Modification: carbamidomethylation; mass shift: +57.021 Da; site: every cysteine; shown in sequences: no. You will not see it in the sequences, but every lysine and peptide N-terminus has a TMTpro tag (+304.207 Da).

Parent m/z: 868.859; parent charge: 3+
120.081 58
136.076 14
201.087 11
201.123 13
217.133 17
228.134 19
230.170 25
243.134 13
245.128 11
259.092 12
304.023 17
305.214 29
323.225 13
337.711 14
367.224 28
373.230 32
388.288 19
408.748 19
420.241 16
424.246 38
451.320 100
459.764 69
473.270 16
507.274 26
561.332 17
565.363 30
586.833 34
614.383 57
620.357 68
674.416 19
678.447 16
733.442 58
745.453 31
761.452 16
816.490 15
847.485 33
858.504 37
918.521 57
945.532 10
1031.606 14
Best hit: GAQLAAENLGISLASLLLNK [0.90]
Modified residues: only the fixed ones
Formula: C104[13C]14H204N26[15N]4O34
Intensity explained: 23%
Bonds covered: 8 of 19
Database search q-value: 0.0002
Species: Rattus norvegicus
Observed mass: 2603.555 Da
Interpreted peaks: y1 451.320 | y2 565.363 | y3 678.447 | b3 561.332 | b4 674.416 | b5 745.453 | b6 816.490 | b7 945.532 | tag ion 305.214

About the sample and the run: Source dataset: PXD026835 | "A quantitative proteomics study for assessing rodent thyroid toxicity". Origin (species): Rattus norvegicus. Recorded for this sample: strain: Wistar (RjHan:WI), male; material: liver; fraction: 1. Proteolysis: trypsin. Which instrument and fragmentation? Q Exactive HF and HCD.